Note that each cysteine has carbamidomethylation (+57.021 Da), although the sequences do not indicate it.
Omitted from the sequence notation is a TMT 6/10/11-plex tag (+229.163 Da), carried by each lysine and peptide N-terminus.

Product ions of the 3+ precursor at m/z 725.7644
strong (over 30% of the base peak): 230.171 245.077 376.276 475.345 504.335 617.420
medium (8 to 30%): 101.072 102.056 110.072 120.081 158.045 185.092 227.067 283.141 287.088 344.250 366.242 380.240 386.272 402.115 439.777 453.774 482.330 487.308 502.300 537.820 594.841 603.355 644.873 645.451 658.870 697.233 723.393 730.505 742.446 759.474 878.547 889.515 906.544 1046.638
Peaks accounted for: 376.276 [y1], 504.335 [y2], 617.420 [y3], 730.505 [y4], 386.272 [b1], 759.474 [b4], 380.240 [b4 2+], 906.544 [b5], 453.774 [b5 2+], 502.300 [b6 2+], 537.820 [b7 2+], 594.841 [b8 2+], 658.870 [b9 2+], 723.393 [b10 2+], 487.308 [y2-NH3], 482.330 [b2-NH3], 742.446 [b4-NH3], 889.515 [b5-NH3], 878.547 [a5], 283.141 [internal PAN], 101.072 [immonium Q], 102.056 [immonium E], 120.081 [immonium F], 230.171 [tag ion]
Sequence: RIPYFPANQEILQK 0.99
Mods: only the fixed ones
Explained intensity: 67%
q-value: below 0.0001
Neutral mass: 2174.271 Da

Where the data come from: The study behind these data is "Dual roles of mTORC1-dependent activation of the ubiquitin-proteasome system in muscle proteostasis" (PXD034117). Biological source: Mus musculus. Recorded for this sample: material: skeletal muscle. The protease used was trypsin. Mass spectrometer: Q Exactive HF.